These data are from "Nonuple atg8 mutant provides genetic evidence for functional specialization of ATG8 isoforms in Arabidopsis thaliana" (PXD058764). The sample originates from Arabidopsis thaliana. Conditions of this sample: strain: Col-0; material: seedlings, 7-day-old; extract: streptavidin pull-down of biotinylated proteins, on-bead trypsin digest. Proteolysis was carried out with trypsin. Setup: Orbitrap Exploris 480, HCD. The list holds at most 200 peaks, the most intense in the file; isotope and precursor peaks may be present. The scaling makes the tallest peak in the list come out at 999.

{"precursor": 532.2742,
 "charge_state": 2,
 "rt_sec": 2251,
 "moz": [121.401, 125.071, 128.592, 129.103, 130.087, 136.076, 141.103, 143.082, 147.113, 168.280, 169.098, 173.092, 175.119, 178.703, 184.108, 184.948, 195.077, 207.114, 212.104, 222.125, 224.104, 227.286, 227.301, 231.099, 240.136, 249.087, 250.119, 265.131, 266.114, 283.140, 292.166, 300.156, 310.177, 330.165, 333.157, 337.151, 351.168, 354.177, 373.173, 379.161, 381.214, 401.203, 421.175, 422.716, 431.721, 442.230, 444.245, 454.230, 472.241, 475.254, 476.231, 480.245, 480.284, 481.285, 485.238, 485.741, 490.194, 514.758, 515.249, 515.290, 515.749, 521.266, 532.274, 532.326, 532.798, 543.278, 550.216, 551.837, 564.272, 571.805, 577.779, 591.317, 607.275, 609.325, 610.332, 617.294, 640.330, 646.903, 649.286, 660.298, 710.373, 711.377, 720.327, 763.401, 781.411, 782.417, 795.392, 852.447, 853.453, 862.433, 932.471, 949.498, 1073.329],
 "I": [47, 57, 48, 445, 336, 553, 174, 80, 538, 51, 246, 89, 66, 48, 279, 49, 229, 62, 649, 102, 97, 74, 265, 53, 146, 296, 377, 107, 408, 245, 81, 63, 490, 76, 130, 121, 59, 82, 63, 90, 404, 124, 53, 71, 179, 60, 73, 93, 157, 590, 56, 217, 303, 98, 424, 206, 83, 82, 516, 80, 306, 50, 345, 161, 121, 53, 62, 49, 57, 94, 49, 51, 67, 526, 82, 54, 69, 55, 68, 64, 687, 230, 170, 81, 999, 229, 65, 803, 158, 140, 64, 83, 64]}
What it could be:
1) NPAATEVAYK | confident
Modifications: none | Chemical formula: C47H74N12O16 | Theoretical neutral mass: 1062.5346 Da | Cleavages seen: 9 of 9 | Observed mass: 1062.534 Da | Termini: one end was not made by the enzyme | Order not fixed by the main ion series: none
Peak labels: {"129.103": "y1-H2O", "130.087": "y1-NH3", "136.076": "imm Y", "141.103": "int. PA-CO", "143.082": "int. AA", "147.113": "y1", "169.098": "int. PA", "173.092": "int. AT", "184.108": "a2", "195.077": "b2-NH3", "212.104": "b2", "231.099": "int. TE", "240.136": "int. PAA", "265.131": "b3-H2O", "266.114": "b3-NH3", "283.140": "b3", "292.166": "y2-H2O", "300.156": "int. EVA", "310.177": "y2", "330.165": "int. TEV", "337.151": "b4-NH3", "354.177": "b4", "373.173": "int. AATE", "381.214": "y3", "401.203": "int. ATEV", "475.254": "y9^2", "480.284": "y4", "481.285": "y4 iso1", "532.274": "parent^2", "591.317": "y5-H2O", "609.325": "y5", "610.332": "y5 iso1", "710.373": "y6", "711.377": "y6 iso1", "763.401": "y7-H2O", "781.411": "y7", "782.417": "y7 iso1", "852.447": "y8", "853.453": "y8 iso1", "932.471": "y9-NH3", "949.498": "y9"}